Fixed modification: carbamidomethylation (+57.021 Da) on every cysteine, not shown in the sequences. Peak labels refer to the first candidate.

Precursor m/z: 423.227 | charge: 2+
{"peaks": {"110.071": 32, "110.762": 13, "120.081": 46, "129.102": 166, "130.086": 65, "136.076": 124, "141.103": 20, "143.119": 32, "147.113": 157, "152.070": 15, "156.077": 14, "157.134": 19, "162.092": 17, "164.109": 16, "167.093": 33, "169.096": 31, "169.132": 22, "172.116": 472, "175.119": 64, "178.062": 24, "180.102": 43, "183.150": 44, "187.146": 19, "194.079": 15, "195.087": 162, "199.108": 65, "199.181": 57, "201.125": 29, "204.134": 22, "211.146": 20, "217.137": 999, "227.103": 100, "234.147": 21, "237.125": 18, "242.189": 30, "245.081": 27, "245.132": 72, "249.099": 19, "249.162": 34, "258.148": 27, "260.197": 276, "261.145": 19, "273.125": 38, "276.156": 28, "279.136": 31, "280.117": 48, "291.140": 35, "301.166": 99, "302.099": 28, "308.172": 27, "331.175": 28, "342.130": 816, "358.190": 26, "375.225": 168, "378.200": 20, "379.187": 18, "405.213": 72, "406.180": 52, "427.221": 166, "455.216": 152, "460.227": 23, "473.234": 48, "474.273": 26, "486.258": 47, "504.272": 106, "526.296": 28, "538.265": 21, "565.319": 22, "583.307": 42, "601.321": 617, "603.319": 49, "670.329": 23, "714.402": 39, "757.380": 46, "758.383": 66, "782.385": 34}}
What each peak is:
129.102  y1-H2O
130.086  y1-NH3
147.113  y1
183.150  int LP-CO
199.108  int PE-CO
211.146  int LP
217.137  a2
227.103  int PE
242.189  y2-H2O
245.132  b2
260.197  y2
301.166  y5^2+
342.130  int PED
375.225  y3
455.216  int LPED
486.258  y4-H2O
504.272  y4
583.307  y5-H2O
601.321  y5
714.402  y6
Interpretation: MLPEDLK (prob. 99%)
Modifications: none
Molecular formula: C37H64N8O12S
Share of listed intensity explained: 62%

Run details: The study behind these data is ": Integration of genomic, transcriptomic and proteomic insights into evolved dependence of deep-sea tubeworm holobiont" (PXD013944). Protease for the digest: trypsin. The mass spectrometer used for acquisition was LTQ Orbitrap.